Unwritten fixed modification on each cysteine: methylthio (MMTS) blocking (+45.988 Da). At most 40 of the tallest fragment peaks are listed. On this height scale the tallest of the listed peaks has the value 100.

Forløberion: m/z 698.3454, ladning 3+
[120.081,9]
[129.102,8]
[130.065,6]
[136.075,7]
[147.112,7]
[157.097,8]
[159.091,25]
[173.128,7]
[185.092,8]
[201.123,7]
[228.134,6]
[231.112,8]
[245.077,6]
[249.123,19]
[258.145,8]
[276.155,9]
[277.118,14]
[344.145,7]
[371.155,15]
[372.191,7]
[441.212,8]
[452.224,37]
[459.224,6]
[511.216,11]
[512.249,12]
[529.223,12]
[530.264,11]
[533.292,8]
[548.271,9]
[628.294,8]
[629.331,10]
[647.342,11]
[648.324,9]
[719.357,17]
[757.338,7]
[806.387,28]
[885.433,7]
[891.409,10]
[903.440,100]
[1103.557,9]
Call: EFLSAVEDVSLPSADSAVEK, secure, 99%
Elemental formula: C91H145N21O35 | Mass error: -3.3 ppm | Intensity explained: 81% | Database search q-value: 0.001 | Protein's organism: Marchantia polymorpha | Neutral mass: 2092.014 Da | Stretches of unproven order: E1-F2, L3-A5, E7-D8, S10-L11, S16-V18
Fragment annotation: y1 at 147.112, y2 at 276.155, y5 at 533.292, y6 at 648.324, y7 at 719.357, y8 at 806.387, y9 at 903.440, y9^2+ at 452.224, y11 at 1103.557, b2 at 277.118, b5 at 548.271, b6 at 647.342, b8 at 891.409, y1-18 at 129.102, y2-18 at 258.145, y9-18 at 885.433, b3-18 at 372.191, b4-18 at 459.224, b5-18 at 530.264, b6-18 at 629.331, a2 at 249.123, int PS-28 at 157.097, int LS-28 at 173.128, int PS at 185.092, int LS at 201.123, int ED at 245.077, int VED at 344.145, int PSAD at 371.155, int PSADSA at 529.223, immonium F at 120.081

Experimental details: The sample was taken from Marchantia polymorpha. The digesting enzyme was trypsin. Setup: Orbitrap Exploris 480, HCD.